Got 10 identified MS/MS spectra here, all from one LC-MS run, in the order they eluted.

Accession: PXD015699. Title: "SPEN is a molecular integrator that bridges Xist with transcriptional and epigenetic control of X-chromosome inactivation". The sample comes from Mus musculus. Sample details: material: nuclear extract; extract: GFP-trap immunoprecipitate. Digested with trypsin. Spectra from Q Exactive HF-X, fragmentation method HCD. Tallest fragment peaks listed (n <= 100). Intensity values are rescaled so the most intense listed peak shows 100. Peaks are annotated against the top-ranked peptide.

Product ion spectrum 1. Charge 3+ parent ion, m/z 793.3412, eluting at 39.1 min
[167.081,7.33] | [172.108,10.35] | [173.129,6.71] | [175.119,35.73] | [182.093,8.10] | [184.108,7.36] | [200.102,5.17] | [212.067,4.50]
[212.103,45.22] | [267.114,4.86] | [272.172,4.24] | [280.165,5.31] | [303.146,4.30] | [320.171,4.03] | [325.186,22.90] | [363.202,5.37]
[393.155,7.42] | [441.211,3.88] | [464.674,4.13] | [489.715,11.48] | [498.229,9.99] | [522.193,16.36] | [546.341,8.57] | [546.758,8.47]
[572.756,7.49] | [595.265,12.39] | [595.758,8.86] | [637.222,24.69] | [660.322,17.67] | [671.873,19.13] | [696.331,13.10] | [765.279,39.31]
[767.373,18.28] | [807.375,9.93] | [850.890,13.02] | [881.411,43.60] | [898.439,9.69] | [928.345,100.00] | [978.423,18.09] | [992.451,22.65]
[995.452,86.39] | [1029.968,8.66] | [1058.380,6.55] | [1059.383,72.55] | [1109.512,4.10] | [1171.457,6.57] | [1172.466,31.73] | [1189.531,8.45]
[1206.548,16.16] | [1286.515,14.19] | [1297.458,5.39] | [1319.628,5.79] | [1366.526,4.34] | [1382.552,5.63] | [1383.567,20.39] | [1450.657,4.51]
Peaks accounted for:
928.35: y7
995.45: b9
1059.38: y8
212.10: int(NP)
881.41: b8
765.28: y6
175.12: y1
1172.47: y9
637.22: y5
325.19: int(PNL)
1383.57: y11
767.37: b7
978.42: b9-NH3
660.32: b12^2
522.19: y4
1206.55: b11
1286.52: y10
696.33: b6
595.27: b11-NH3^2
489.72: b9-NH3^2
498.23: b9^2
807.38: b14^2
546.76: b10^2
1189.53: b11-NH3
393.16: y3
184.11: int(NP-CO)
1319.63: b12
1450.66: b13
1366.53: y11-NH3
303.15: b2-NH3
464.67: y7^2
320.17: b2
441.21: b8^2
Best hit: YRTTSSANNPNLMYQDECDR (0.99)
Formula: C96H148N30O37S2 | Calculated monoisotopic mass: 2377.0063 Da | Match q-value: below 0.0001 | Protein match: Probable ATP-dependent RNA helicase DDX17 (Ddx17, Q501J6) | Protein positions: 488-507

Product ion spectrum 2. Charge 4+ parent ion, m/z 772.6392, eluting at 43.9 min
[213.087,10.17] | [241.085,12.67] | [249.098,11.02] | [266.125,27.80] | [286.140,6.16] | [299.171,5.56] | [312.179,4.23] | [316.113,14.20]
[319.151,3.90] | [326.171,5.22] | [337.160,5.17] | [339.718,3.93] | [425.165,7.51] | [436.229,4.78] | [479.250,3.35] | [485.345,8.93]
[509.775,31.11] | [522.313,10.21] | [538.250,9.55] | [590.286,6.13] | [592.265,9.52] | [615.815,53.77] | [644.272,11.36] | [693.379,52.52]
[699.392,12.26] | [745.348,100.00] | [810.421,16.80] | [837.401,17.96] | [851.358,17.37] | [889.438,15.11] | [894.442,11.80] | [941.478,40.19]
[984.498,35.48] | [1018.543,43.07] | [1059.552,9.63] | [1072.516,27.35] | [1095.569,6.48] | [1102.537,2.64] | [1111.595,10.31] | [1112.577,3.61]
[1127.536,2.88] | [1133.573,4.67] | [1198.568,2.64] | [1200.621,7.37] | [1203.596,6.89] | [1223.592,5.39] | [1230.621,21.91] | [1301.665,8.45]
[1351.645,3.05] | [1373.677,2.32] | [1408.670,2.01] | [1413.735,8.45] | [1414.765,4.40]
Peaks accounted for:
941.48: y25^3
266.13: b2
1072.52: y9
837.40: b15^2
810.42: y7
249.10: b2-NH3
522.31: y4
1059.55: b9
1301.67: y11
1200.62: y10
299.17: int(QAV)
337.16: b3
436.23: b4
1414.77: y12
312.18: y2
319.15: b3-H2O
479.25: y8^2
1373.68: b12
Best hit: HQAVQLPREGQEDQGLTKDFSNSPLHR (0.99)
Formula: C131H207N43O44 | Calculated monoisotopic mass: 3086.5282 Da | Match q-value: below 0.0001 | Protein match: Polypyrimidine tract-binding protein 3 (Ptbp3, Q8BHD7) | Protein positions: 403-429

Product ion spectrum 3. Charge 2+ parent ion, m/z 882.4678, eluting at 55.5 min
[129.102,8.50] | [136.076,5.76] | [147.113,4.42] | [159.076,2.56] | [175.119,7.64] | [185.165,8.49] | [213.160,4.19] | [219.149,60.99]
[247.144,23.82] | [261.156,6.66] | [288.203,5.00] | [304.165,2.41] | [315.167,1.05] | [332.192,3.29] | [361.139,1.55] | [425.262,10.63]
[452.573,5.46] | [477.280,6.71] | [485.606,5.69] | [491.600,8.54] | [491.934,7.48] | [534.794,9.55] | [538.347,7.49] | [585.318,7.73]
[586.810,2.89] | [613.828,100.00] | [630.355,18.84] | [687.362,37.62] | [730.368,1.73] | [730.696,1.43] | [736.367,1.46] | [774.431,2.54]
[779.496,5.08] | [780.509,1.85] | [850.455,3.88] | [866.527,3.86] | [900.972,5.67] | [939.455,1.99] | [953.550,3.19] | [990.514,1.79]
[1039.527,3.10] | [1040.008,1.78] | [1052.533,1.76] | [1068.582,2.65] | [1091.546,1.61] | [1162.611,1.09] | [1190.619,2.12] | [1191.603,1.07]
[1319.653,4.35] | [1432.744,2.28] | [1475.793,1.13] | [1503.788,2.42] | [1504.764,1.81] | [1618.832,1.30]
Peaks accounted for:
129.10: y1-H2O
261.16: y2
136.08: Y immonium
147.11: y1
1319.65: b11
332.19: y3
586.81: b10-H2O^2
774.43: b6
1503.79: b13
1432.74: b12
1190.62: b10
990.51: b8
1091.55: b9
1475.79: a13
315.17: y3-NH3
Best hit: NYRQLVDTTVELANK (0.90)
Formula: C76H126N22O26 | Calculated monoisotopic mass: 1762.9214 Da | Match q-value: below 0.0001 | Protein match: Splicing factor 3B subunit 1 (Sf3b1, Q99NB9) | Protein positions: 829-843

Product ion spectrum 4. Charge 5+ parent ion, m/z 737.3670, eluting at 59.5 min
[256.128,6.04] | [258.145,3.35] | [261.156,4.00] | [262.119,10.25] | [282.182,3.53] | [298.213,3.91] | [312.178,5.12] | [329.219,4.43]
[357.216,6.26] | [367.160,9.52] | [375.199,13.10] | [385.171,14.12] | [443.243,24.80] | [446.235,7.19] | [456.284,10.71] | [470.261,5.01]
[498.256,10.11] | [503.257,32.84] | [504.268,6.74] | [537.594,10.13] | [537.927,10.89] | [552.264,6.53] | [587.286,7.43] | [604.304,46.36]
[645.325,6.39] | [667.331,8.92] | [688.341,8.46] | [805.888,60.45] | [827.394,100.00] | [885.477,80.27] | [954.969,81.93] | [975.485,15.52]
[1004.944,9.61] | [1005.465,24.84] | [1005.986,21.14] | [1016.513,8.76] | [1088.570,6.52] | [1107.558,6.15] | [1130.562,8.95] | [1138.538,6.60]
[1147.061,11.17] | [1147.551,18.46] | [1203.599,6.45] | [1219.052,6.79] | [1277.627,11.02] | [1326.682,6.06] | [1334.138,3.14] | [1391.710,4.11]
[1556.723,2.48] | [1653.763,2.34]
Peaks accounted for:
954.97: b16^2
885.48: y11
805.89: b13^2
604.30: y8
503.26: y7
443.24: y11^2
385.17: int(PGTE)
375.20: y5
1147.06: b20^2
1277.63: y14
537.93: b13^3 M+1
262.12: int(FN)
537.59: b13^3
498.26: int(PGTEI)
1130.56: y13
667.33: b11^2
1016.51: y12
688.34: b18^3
587.29: y8-NH3
446.24: y6
1138.54: b20-NH3^2
1203.60: b21^2
645.33: int(PGTEIF)
1107.56: b9
256.13: int(PGT)
261.16: y3
282.18: int(PAI)
1334.14: b23^2
Best hit: KLNTHNRNEPEYNIGQPGTEIFNMPAITGAGGGGK (0.90)
Formula: C158H248N48O52S | Calculated monoisotopic mass: 3681.7958 Da | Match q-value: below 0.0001 | Protein match: Nuclear receptor co-repressor 2 (Ncor2, F6YAU7) | Protein positions: 187-221

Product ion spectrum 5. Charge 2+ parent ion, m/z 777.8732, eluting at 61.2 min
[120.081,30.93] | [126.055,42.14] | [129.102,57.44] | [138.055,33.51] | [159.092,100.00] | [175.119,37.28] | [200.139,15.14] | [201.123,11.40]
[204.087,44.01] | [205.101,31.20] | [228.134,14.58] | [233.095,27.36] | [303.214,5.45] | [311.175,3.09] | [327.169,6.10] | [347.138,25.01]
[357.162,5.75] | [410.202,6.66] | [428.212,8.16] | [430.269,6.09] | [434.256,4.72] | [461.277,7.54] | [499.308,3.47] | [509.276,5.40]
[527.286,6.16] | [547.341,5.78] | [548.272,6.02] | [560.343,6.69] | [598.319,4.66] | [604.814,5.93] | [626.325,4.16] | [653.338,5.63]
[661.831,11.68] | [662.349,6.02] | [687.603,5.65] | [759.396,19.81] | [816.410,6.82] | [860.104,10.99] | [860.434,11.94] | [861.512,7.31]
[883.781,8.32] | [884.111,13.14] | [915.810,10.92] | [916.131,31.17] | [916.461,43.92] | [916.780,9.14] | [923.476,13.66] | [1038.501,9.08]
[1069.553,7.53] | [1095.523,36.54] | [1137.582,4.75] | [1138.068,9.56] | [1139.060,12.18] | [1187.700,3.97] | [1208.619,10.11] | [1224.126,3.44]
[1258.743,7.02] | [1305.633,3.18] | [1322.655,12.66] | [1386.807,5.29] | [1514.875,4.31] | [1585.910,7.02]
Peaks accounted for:
129.10: y1-H2O
1095.52: y9
205.10: a2
120.08: F immonium
233.10: b2
347.14: b3
759.40: y6-NH3
923.48: y7
1322.66: y11
661.83: y11^2
1208.62: y10
1038.50: y8
548.27: y9^2
604.81: y10^2
547.34: y4
303.21: y2
434.26: y3
1305.63: y11-NH3
Best hit: TMNLGDFNDIMRK (0.99)
Formula: C65H107N19O21S2 | Calculated monoisotopic mass: 1553.7330 Da | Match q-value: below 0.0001 | Protein match: Trinucleotide repeat-containing gene 6B protein (Tnrc6b, Q8BKI2) | Protein positions: 1131-1143

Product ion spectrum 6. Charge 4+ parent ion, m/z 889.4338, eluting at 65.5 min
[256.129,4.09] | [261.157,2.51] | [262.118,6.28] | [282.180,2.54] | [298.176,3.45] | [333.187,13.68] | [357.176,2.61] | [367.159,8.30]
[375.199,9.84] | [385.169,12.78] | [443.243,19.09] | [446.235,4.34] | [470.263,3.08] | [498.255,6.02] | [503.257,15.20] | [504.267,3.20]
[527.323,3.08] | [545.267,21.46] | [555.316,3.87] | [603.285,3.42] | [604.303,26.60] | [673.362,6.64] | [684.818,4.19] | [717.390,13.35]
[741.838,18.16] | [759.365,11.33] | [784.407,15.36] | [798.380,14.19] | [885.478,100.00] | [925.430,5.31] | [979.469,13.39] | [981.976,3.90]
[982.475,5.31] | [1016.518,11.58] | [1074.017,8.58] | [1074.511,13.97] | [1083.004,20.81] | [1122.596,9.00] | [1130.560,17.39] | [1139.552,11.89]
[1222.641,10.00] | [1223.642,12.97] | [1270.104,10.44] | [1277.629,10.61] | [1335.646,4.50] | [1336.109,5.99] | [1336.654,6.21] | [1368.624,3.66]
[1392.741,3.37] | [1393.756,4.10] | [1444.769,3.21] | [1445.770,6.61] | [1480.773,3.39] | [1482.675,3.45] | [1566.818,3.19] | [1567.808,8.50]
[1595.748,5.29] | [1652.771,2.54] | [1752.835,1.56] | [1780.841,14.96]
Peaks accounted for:
885.48: y11
604.30: y8
1083.00: b19^2
443.24: y11^2
741.84: b12^2
1130.56: y13
503.26: y7
1780.84: b15
798.38: b13^2
979.47: b8
717.39: y9
385.17: int(PGTE)
1139.55: b20^2
1016.52: y12
1277.63: y14
1270.10: b22^2
375.20: y5
262.12: int(FN)
498.26: int(PGTEI)
1595.75: b13
446.24: y6
684.82: b11^2
256.13: int(PGT)
1368.62: b11
1482.68: b12
603.29: b10^2
1652.77: b14
282.18: int(PAI)
261.16: y3
1752.84: a15
Best hit: LNTHNRNEPEYNIGQPGTEIFNMPAITGAGGGGK (0.99)
Formula: C152H236N46O51S | Calculated monoisotopic mass: 3553.7008 Da | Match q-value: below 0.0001 | Protein match: Nuclear receptor co-repressor 2 (Ncor2, F6YAU7) | Protein positions: 188-221

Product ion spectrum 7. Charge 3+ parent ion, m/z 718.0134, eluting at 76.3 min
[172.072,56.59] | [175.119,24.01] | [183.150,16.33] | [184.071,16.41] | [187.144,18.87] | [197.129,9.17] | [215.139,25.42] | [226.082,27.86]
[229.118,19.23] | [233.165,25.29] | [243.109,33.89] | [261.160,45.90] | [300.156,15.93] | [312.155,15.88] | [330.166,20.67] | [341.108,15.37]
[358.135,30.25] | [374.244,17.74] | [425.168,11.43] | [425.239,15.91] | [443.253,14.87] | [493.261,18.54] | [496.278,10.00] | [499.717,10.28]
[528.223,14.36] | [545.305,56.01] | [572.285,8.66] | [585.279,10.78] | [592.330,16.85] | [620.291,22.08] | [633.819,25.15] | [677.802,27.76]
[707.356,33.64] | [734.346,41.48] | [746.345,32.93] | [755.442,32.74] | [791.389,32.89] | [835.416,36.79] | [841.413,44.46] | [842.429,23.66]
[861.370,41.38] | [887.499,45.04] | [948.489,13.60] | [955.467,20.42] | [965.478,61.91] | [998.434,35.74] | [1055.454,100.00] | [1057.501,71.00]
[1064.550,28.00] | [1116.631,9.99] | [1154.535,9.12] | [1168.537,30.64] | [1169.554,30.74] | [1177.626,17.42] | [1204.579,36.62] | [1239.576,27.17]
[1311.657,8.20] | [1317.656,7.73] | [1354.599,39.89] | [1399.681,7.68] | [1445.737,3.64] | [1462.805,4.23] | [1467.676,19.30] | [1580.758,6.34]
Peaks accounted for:
1055.45: y9
172.07: b2
841.41: y15^2
734.35: y13^2
861.37: y7
1354.60: y12
998.43: y8
243.11: b3
746.35: y6
1168.54: y10
358.14: b4
226.08: b3-NH3
677.80: y12^2
1239.58: y11
215.14: int(LT)
175.12: y1
620.29: y11^2
330.17: int(DLT)
955.47: y17^2
1467.68: y13
187.14: int(LT-CO)
300.16: int(ADL)
312.16: int(DLT-H2O)
341.11: b4-NH3
443.25: int(DLTL)
499.72: y8^2
197.13: int(LT-H2O)
572.29: y4
1580.76: b16
Best hit: NGADLTLLDALGHDSSYYAR (0.99)
Formula: C93H142N26O33 | Calculated monoisotopic mass: 2151.0233 Da | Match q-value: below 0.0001 | Protein match: Uveal autoantigen with coiled-coil domains and ankyrin repeats (Uaca, Q8CGB3) | Protein positions: 224-243
Probably co-isolated: IDELRLFPPDDSPLPVSSR (3+), giving b2 229.12, y5 545.31, y7 755.44, b7 887.50, b11 1311.66

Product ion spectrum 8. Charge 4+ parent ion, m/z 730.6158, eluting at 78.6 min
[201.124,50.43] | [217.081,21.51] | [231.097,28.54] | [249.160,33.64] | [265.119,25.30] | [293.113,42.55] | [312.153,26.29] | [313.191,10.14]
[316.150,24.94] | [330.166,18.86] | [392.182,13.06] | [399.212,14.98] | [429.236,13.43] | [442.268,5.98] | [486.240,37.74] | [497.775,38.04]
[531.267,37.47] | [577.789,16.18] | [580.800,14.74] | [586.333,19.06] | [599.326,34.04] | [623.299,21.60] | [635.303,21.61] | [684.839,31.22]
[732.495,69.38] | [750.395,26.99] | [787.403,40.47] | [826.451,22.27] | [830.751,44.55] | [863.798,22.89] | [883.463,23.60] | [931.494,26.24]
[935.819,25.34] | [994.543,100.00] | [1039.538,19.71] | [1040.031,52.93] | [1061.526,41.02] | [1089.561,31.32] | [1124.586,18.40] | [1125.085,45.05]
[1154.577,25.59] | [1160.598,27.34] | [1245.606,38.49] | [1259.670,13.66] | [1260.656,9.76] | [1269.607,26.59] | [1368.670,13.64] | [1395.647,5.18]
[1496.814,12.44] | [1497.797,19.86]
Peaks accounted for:
994.54: y9
201.12: int(LS)
830.75: y22^3
293.11: int(YE)
1061.53: b9
497.78: y9^2
486.24: y4
531.27: b9^2
599.33: y5
684.84: y13^2
231.10: b2
1160.60: b10
1269.61: y12
1154.58: y11
265.12: int(YE-CO)
826.45: y7
635.30: y12^2
577.79: y11^2
399.21: y3
580.80: b10^2
1259.67: b11
1368.67: y13
392.18: int(VYE)
Best hit: TEAQKQIFDVVYEVDGCPANLLSSHR (0.99)
Formula: C127H199N35O42S | Calculated monoisotopic mass: 2918.4233 Da | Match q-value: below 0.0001 | Protein match: Protein ECT2 (Ect2, Q07139) | Protein positions: 645-670

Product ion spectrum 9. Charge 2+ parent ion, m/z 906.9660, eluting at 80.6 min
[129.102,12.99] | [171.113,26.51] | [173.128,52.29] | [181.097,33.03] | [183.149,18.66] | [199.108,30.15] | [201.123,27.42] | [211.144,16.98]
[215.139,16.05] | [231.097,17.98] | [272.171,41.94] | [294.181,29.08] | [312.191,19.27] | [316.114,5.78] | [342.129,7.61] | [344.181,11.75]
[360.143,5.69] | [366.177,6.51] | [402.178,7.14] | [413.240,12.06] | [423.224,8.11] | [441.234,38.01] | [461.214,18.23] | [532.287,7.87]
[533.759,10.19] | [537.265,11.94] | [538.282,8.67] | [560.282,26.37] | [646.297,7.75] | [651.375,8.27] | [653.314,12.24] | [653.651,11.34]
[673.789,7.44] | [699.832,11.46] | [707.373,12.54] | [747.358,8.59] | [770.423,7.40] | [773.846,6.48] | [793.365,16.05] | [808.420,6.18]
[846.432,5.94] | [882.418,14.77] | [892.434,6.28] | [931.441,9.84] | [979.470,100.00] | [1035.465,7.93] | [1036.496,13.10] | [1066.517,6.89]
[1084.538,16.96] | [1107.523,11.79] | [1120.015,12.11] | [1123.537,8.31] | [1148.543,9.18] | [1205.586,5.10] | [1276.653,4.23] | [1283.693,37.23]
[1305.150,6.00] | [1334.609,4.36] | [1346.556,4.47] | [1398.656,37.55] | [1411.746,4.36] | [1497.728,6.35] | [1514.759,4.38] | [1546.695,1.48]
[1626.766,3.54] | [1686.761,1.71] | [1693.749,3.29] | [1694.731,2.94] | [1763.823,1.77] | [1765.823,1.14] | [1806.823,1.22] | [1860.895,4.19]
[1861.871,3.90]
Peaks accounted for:
1283.69: y12
171.11: b2
747.36: y7
402.18: b4
1497.73: y15-NH3
846.43: y8
1514.76: y15
1411.75: y14
1276.65: b13-H2O
Best hit: GLQCGAPLNLVDLAGSER (0.90)
Formula: C76H129N23O26S | Calculated monoisotopic mass: 1811.9200 Da | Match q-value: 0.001
Probably co-isolated: SLFGEDEKELGEETEIIPTLEPLPPHEVPGHQSVFMNEPR (5+), giving b2 201.12, y2 272.17, y5 646.30, y6 793.37, y7 892.43, y8 979.47, b9 1035.47, y9 1107.52, b10 1148.54, b12 1334.61, y12 1398.66, y14 1626.77, b15 1693.75, y15 1763.82, b16 1806.82

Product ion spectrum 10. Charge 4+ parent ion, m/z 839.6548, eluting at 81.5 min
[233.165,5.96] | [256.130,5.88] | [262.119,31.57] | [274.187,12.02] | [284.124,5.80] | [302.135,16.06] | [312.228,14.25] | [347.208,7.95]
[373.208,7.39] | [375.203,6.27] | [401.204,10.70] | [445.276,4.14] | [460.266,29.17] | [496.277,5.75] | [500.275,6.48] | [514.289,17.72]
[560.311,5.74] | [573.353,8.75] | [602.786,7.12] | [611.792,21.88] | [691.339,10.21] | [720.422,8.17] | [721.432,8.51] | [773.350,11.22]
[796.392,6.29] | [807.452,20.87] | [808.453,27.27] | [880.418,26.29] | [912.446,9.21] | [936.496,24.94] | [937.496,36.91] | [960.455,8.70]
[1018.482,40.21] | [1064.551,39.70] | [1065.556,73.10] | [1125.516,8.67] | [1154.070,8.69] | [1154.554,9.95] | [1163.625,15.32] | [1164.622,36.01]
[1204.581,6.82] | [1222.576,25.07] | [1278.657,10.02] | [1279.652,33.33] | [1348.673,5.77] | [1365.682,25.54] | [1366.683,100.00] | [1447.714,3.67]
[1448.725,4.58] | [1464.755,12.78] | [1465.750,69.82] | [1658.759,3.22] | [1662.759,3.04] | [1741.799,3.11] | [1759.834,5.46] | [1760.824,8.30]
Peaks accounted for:
262.12: b3
1222.58: y11
611.79: y11^2
691.34: y6
960.46: b17^2
1125.52: y10
347.21: a4
602.79: y11-H2O^2
1204.58: y11-H2O
375.20: b4
560.31: y5
445.28: y4
Best hit: GGFLPPEEIKERFDSNCITPGTEFMDNLAK (0.90)
Formula: C148H227N37O48S2 | Calculated monoisotopic mass: 3354.5901 Da | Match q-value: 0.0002 | Protein match: 5'-3' exoribonuclease 2 (Xrn2, Q9DBR1) | Protein positions: 143-172
Probably co-isolated: VIVSDVQESFIWVR (2+), giving y2 274.19, b3 312.23, y3 460.27, b5 514.29, y4 573.35, y5 720.42, y6 807.45, y7 936.50, y8 1064.55, y9 1163.63, y11 1365.68, y12 1464.76